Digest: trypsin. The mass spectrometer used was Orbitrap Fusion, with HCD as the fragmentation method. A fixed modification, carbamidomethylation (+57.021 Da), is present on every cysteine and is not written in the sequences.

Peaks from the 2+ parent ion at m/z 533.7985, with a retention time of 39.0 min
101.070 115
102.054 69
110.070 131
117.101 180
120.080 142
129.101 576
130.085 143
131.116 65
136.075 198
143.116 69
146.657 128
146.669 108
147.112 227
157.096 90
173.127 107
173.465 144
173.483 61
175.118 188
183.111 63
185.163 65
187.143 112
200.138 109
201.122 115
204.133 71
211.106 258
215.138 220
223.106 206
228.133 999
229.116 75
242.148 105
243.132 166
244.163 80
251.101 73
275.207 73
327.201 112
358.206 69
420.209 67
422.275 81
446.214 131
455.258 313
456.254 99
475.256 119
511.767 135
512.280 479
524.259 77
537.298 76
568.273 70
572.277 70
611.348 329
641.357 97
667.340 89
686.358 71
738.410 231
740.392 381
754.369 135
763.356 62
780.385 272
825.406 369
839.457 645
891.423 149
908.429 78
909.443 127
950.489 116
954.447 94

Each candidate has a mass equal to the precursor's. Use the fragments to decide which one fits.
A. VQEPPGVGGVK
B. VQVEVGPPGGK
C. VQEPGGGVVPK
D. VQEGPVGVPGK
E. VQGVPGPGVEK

VQVEVGPPGGK, choice B. How many b and y ions match? 3 for A, 10 for B, 5 for C, 6 for D and 3 for E.

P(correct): 0.99
Identified fragments:
147.112  y1
204.133  y2
358.206  y4
455.258  y5
512.280  y6
611.348  y7
740.392  y8
839.457  y9
228.133  b2
327.201  b3
129.101  y1-H2O
130.085  y1-NH3
950.489  y10-NH3
475.256  y10-H2O++
211.106  b2-NH3
537.298  b5-H2O
200.138  a2
157.096  int. VG
201.122  int. VE-CO
229.116  int. VE
101.070  imm(Q)
102.054  imm(E)